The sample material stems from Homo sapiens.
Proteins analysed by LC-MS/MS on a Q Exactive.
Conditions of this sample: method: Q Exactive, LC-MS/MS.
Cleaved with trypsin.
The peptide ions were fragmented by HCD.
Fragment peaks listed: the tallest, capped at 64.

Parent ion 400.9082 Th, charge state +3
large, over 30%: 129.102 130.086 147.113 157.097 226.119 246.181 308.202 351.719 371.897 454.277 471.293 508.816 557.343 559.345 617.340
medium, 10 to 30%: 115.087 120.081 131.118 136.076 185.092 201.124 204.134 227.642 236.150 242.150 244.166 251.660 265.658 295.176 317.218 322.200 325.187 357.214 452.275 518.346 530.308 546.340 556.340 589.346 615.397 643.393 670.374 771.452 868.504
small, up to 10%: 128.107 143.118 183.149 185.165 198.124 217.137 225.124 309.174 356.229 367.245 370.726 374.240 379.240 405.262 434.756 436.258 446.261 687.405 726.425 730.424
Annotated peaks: 147.11 y1 +K, 246.18 y2 +V, 374.24 y3 +Q, 471.29 y4 +P, 236.15 y4 2+, 452.28 y7 2+ +RYI, 508.82 y8 2+ +I, 557.34 y9 2+ +P, 371.90 y9 3+, 185.09 b2 +SP, 454.28 b4 +IR, 227.64 b4 2+, 617.34 b5 +Y, 309.17 b5 2+, 730.42 b6 +I, 129.10 y1-H2O, 130.09 y1-NH3, 356.23 y3-H2O, 357.21 y3-NH3, 157.10 a2, 589.35 a5, 198.12 internal PQ-CO, 226.12 internal PQ, 325.19 internal PQV, 367.25 internal PIR, 530.31 internal PIRY, 546.34 internal IRYI, 643.39 internal PIRYI, 136.08 Imm-Y
What it could be:
- SPIRYIPQVK - 99%
Elemental formula: C56H93N15O14; Intensity explained: 60%; Protein: Acylamino-acid-releasing enzyme (APEH, P13798); Position in protein: 655-664; Organism: Homo sapiens; Precursor neutral mass: 1199.703 Da